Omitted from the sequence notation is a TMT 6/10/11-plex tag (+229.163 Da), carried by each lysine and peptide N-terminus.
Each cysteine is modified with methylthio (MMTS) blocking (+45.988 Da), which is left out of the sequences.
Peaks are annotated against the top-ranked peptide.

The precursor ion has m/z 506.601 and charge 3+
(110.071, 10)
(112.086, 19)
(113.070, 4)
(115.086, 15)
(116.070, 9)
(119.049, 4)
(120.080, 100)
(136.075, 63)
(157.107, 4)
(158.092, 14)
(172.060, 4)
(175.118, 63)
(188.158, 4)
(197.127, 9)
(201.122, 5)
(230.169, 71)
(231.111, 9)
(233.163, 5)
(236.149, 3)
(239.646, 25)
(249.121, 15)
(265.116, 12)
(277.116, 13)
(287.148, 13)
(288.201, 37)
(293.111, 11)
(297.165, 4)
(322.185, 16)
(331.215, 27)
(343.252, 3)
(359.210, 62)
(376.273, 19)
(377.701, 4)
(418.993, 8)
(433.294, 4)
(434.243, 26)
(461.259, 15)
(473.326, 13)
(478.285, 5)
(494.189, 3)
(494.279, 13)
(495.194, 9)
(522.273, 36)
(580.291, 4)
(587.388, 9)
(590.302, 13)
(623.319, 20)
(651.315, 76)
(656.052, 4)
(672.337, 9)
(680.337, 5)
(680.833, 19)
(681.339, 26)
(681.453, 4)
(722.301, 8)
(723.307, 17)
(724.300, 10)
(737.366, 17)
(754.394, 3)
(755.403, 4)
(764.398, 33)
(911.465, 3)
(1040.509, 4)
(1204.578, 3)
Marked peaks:
175.118 y1
331.215 y2
478.285 y3
239.646 y3++
754.394 y5
377.701 y5++
434.243 y6++
580.291 y8++
359.210 b1
522.273 b2
651.315 b3
764.398 b4
911.465 b5
1040.509 b6
672.337 b8++
157.107 y1-H2O
158.092 y1-NH3
461.259 y3-NH3
590.302 y4-NH3
737.366 y5-NH3
494.279 a2
623.319 a3
249.121 internal-FE-CO
265.116 internal-YE-CO
277.116 internal-FE
293.111 internal-YE
112.086 imm. R-NH3
120.080 imm. F
136.075 imm. Y
230.169 tag ion
Interpretation: EYELFEFRR (0.99)
Molecular formula: C68[13C]4H105N16[15N]O19; Theoretical neutral mass: 1516.7877 Da; Matched intensity: 71%; Bonds covered: 8 of 8; Neutral mass: 1516.781 Da

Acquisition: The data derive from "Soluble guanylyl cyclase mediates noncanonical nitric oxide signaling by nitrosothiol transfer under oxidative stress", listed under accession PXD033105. The study covers Mus musculus and Rattus norvegicus. For digestion, trypsin was used. For these measurements the instrument was Q Exactive HF.